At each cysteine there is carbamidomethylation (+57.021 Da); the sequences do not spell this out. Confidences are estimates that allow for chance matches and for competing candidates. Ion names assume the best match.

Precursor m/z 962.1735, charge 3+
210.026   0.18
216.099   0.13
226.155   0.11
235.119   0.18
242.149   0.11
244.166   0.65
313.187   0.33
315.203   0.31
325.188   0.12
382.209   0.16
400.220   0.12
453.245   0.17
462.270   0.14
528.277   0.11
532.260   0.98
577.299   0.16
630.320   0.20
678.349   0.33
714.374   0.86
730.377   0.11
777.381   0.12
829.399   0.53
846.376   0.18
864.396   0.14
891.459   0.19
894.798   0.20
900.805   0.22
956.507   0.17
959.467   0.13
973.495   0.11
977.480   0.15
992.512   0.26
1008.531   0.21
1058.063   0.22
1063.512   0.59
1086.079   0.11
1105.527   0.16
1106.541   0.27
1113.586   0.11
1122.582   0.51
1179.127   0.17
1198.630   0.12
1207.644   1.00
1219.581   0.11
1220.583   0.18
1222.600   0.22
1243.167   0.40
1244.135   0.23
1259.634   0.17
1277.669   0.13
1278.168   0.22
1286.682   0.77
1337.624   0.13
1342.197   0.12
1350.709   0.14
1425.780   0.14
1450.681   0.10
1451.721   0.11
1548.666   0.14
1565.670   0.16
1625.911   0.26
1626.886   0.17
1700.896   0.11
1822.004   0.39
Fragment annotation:
216.099: int(QS)
226.155: y2-H2O
235.119: int(PH)
242.149: int(LQ)
244.166: y2
313.187: b3
382.209: b4-H2O
400.220: b4
453.245: b5-H2O
528.277: b6
532.260: y9^2+
630.320: y11^2+
714.374: y6
730.377: y13^2+
829.399: y7
900.805: y25^3+
956.507: precursor-NH3^3+
1008.531: y18^2+
1058.063: y19^2+
1063.512: y9
1086.079: b21^2+
1113.586: y20-H2O^2+
1122.582: y20^2+
1179.127: y21^2+
1198.630: y22-H2O^2+
1207.644: y22^2+
1243.167: y23^2+
1259.634: y11
1277.669: y24-H2O^2+
1278.168: y24-NH3^2+
1286.682: y24^2+
1342.197: y25-NH3^2+
1350.709: y25^2+
1425.780: b14
1822.004: b18
Sequence: ALQSAGLEVTAIRDVTPVPHN[Deamidated]GCRPPK
Confidence: confident
Modifications: deamidation on N21; Elemental formula: C124H206N38O39S; Monoisotopic mass: 2883.5025 Da; Mass error: -1.3 ppm; Share of listed intensity explained: 68%; From protein: Small ribosomal subunit protein uS11 (rpsK, P66356); Position in protein: 99-125; Order not shown by the fragments: A1-L2, T10-D14, V15-T16, P17-V18, P19-H20, G22-P25, P26-K27

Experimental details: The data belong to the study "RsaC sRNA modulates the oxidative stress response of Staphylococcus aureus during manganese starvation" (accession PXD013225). The analysed material came from Staphylococcus aureus. The sample: material: cytoplasmic proteins; method: label-free nanoLC-MS/MS. Protein cleavage by trypsin.